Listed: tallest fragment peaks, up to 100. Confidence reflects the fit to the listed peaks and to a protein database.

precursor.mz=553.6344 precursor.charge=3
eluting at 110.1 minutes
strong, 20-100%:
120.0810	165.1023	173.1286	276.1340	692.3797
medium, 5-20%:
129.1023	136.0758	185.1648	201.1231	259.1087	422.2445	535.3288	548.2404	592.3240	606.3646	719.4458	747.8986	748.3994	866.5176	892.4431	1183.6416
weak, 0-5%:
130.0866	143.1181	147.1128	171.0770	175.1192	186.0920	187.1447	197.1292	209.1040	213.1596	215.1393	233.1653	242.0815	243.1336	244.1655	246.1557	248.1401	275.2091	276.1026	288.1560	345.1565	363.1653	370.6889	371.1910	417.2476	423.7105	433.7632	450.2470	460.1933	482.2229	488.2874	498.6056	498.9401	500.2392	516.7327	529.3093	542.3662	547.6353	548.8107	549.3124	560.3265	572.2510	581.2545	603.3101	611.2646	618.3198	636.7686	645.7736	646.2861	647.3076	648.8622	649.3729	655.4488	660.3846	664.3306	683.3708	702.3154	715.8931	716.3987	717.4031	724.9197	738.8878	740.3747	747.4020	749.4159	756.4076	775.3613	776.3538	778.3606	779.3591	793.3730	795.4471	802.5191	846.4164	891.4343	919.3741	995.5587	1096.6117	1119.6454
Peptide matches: {"FQSISTEFLALM[+15.9949]KK": "99%"}
Modifications: oxidation on M12
Molecular formula: C76H123N17O22S
Mass error: +3.9 ppm
Intensity explained: 63%
Source protein: Cytoplasmic dynein 1 heavy chain 1 (DYNC1H1, Q14204)
Residues: 1568-1581
Species: Homo sapiens
Fragment matches: 120.0810 -> imm(F) | 129.1023 -> y1-H2O | 130.0866 -> y1-NH3 | 147.1128 -> y1 | 173.1286 -> internal SI-CO | 201.1231 -> internal SI | 248.1401 -> a2 | 259.1087 -> b2-NH3 | 275.2091 -> y2 | 276.1340 -> b2 | 288.1560 -> internal SIS | 345.1565 -> b3-H2O | 363.1653 -> b3 | 422.2445 -> y3 | 433.7632 -> y7++ | 535.3288 -> y4 | 542.3662 -> y5-CH4SO | 547.6353 -> p-H2O+++ | 548.8107 -> y9++ | 560.3265 -> y10-CH4SO++ | 592.3240 -> y10++ | 606.3646 -> y5 | 647.3076 -> b6-NH3 | 648.8622 -> y11++ | 655.4488 -> y6-CH4SO | 660.3846 -> y12-CH4SO++ | 664.3306 -> b6 | 683.3708 -> y12-H2O++ | 692.3797 -> y12++ | 719.4458 -> y6 | 747.4020 -> y13-H2O++ | 747.8986 -> b13-H2O++ | 748.3994 -> b13-H2O++ 13C | 756.4076 -> y13++ | 775.3613 -> b7-H2O | 776.3538 -> b7-NH3 | 793.3730 -> b7 | 802.5191 -> y7-CH4SO | 866.5176 -> y7 | 995.5587 -> y8 | 1096.6117 -> y9 | 1119.6454 -> y10-CH4SO | 1183.6416 -> y10

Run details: The sample originates from Homo sapiens. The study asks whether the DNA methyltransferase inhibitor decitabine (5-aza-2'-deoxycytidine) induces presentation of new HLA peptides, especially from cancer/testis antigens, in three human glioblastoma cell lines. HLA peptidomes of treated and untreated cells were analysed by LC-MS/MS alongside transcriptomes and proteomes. Recorded for this sample: material: glioblastoma cell line cells. How were the ions fragmented? By HCD.